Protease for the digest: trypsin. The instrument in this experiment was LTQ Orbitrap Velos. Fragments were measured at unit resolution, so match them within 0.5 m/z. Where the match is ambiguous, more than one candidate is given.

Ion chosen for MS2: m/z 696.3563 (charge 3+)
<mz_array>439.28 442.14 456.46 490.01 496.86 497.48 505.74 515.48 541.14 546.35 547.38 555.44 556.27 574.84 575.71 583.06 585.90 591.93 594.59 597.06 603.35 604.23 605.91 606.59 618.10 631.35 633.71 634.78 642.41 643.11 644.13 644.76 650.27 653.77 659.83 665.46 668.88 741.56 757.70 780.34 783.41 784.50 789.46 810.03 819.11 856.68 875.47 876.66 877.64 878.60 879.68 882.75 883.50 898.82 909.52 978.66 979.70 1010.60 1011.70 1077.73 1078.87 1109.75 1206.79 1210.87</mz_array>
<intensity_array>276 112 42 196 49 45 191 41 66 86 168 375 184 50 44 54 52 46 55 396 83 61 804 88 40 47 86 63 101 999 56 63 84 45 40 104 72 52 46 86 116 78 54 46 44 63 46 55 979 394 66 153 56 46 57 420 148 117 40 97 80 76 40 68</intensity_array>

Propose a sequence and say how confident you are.
* LHEC[Carbamidomethyl]GSVVQVTPDTLIYR | 99%

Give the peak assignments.
y5 = 665.46, y7 = 877.64, y7^2 = 439.28, y8 = 978.66, y8^2 = 490.01, y9 = 1077.73, y10^2 = 603.35, b7 = 783.41, b8^2 = 442.14, b9 = 1010.60, b9^2 = 505.74, b10 = 1109.75, b10^2 = 555.44, b11^2 = 605.91, b15^2 = 819.11, b11-18^2 = 597.06, y7 isotope = 878.60, y8 isotope = 979.70, b9 isotope = 1011.70, y9 isotope = 1078.87

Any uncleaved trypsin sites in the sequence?
No missed sites.

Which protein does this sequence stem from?
Zona pellucida sperm-binding protein 3 (ZP3, P79762), residues 108 to 125.